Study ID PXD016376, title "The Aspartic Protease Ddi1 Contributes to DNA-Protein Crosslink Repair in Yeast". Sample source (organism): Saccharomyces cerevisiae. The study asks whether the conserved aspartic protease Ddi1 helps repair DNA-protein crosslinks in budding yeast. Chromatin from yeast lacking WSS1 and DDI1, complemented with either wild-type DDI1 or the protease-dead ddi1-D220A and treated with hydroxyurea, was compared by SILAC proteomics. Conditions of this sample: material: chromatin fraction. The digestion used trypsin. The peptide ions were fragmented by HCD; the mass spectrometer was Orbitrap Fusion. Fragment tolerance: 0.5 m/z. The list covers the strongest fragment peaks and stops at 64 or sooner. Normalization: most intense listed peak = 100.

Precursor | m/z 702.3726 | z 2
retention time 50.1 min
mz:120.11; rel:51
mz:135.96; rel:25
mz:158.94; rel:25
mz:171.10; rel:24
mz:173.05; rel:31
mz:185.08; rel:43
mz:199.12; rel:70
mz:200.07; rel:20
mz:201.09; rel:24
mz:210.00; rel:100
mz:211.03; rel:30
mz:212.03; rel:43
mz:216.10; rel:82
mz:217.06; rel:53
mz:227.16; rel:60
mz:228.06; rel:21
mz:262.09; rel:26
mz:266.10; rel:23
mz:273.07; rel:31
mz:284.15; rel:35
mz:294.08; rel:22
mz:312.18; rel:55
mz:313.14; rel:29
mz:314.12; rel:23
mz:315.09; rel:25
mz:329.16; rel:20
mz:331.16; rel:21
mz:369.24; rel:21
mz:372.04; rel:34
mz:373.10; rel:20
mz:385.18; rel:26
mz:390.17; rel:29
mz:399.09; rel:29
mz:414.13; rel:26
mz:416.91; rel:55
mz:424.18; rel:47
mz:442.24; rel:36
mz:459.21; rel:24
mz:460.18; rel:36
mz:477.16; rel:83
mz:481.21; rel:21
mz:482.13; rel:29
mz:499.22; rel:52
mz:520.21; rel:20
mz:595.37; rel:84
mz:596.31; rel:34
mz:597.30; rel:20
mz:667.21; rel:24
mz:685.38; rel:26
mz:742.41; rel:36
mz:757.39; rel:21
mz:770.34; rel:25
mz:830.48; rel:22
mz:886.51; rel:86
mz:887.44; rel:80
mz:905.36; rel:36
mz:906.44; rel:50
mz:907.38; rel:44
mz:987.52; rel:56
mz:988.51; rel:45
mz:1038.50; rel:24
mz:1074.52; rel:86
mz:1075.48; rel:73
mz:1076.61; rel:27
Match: ESISTGSFPITVR[Label:13C(6)15N(4)]
Probability correct: 0.99
Modifications: a heavy SILAC label on R13 | Molecular formula: C55[13C]6H100N12[15N]4O21 | Precursor mass error: -1.8 ppm | Matched intensity: 34% | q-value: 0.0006 | From protein: DNA replication licensing factor MCM2 (MCM2, P29469) | Protein positions: 796-808 | Measured neutral mass: 1402.731 Da | Order not shown by the fragments: E1-I3, G6-S7
Fragment matches: [(185.08, "y1"), (284.15, "y2"), (385.18, "y3"), (595.37, "y5"), (742.41, "y6"), (886.51, "y8"), (987.52, "y9"), (1074.52, "y10"), (906.44, "b9"), (266.10, "y2-H2O"), (481.21, "y4-NH3"), (199.12, "b2-H2O"), (312.18, "b3-H2O"), (399.09, "b4-H2O"), (120.11, "imm. F"), (596.31, "y5 iso1"), (1075.48, "y10 iso1")]